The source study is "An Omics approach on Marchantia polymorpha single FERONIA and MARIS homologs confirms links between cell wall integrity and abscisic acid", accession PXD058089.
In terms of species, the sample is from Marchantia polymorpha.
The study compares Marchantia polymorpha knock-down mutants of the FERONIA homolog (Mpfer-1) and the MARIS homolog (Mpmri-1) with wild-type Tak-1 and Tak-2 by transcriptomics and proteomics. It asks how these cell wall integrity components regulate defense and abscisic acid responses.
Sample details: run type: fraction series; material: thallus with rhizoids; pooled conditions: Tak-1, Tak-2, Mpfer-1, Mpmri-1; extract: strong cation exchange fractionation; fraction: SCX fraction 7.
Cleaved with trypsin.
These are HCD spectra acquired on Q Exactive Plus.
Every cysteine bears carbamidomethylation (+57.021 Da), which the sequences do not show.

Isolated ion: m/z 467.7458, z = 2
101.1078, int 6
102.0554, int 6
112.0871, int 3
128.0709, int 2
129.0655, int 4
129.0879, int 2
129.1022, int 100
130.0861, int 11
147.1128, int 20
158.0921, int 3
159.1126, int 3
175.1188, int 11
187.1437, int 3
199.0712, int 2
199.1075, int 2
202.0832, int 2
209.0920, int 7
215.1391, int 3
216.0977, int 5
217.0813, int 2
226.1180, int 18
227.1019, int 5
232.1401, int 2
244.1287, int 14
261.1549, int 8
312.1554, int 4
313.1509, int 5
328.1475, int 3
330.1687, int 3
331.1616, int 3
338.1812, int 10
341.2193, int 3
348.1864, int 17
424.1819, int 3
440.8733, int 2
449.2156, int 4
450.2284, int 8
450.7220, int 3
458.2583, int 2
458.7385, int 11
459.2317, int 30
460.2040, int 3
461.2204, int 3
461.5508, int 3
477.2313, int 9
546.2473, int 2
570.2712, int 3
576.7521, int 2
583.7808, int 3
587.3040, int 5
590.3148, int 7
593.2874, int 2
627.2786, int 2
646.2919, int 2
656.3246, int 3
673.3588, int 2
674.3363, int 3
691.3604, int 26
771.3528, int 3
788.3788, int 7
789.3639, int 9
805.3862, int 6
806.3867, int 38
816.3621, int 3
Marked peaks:
129.10 y1-H2O
806.39 y7
459.23 precursor-NH3++
691.36 y6
147.11 y1
226.12 b2-H2O
348.19 y3
244.13 b2
130.09 y1-NH3
458.74 precursor-H2O++
477.23 y4
789.36 y7-NH3
261.15 y2
788.38 b7
590.31 y5
101.11 a1
102.06 E immonium
227.10 b2-NH3
587.30 b5
771.35 b7-NH3
331.16 y3-NH3
674.34 b6
215.14 int TL
656.32 b6-H2O
328.15 b3-NH3
187.14 int TL-CO
460.20 y4-NH3
570.27 b5-NH3
673.36 y6-H2O
199.07 int DT-H2O
458.26 b4
217.08 int DT
202.08 int SN
Shortlist:
1) KDTLESNK 99%
Chemical formula: C38H67N11O16
Theoretical neutral mass: 933.4767 Da
Bonds covered: 7 of 7
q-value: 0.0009
Specificity: one end was not made by the enzyme
Order taken from the database: none